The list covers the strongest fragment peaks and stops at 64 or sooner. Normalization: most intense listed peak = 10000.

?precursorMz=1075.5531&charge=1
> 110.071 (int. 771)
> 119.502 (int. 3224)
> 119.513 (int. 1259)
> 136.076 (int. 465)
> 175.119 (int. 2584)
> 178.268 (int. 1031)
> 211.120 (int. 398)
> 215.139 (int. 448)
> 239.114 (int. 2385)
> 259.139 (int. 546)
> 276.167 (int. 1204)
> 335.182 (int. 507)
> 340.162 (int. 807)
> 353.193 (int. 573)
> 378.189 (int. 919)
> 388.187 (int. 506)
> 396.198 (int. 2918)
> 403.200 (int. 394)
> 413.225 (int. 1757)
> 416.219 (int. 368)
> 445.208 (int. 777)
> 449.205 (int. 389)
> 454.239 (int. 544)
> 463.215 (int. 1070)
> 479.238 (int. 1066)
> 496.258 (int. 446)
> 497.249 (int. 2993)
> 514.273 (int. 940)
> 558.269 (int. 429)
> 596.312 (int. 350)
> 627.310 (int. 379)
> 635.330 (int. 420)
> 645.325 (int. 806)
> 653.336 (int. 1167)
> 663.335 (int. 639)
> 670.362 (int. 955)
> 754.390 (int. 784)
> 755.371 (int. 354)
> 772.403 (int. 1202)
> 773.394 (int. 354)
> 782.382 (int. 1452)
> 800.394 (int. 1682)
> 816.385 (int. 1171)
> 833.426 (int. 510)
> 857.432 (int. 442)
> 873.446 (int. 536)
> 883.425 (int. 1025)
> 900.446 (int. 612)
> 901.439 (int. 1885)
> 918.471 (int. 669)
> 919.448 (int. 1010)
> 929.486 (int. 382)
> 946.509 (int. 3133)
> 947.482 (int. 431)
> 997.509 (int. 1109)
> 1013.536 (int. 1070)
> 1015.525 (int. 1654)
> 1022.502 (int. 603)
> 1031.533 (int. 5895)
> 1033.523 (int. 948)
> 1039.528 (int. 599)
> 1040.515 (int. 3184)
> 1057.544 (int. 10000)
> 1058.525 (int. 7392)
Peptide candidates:
  EIYGVTHTR - 99%
Elemental formula: C47H74N14O15; Calculated mass: 1074.5458 Da; Precursor mass error: +0.0 ppm; Explained intensity: 58%; Protein match: Pre-mRNA-splicing factor SYF1 (XAB2, Q9HCS7); Protein's organism: Homo sapiens; Neutral mass: 1074.546 Da
Labelled peaks:
immonium H	110.071
immonium Y	136.076
y1	175.119
internal TH-CO	211.120
a2	215.139
internal TH	239.114
y2	276.167
internal THT	340.162
y3	413.225
b4-H2O	445.208
b4	463.215
y4-H2O	496.258
y4-NH3	497.249
y4	514.273
y5-NH3	596.312
b6-H2O	645.325
y6-NH3	653.336
b6	663.335
y6	670.362
a7	772.403
b7-H2O	782.382
b7	800.394
y7	833.426
a8	873.446
b8-H2O	883.425
b8	901.439
y8-NH3	929.486
y8	946.509
prec-H2O	1057.544
prec-NH3	1058.525

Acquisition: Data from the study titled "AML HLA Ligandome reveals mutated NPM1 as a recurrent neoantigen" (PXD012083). Sample source (organism): Homo sapiens. The study profiles HLA class I and class II (HLA-DR) ligandomes of primary acute myeloid leukemia tumor samples and two AML cell lines to look for endogenous neoantigens from recurrent shared mutations such as NPM1. Thirteen patient PBMC samples were each measured three times with complementary acquisition methods on an Orbitrap Elite, and the cell lines were measured on a Fusion Lumos. Sample details: clinical group: acute myeloid leukemia; extract: HLA-bound peptides (immunoprecipitation). The peptides were not produced by a protease digestion step. Fragment ions were generated by HCD.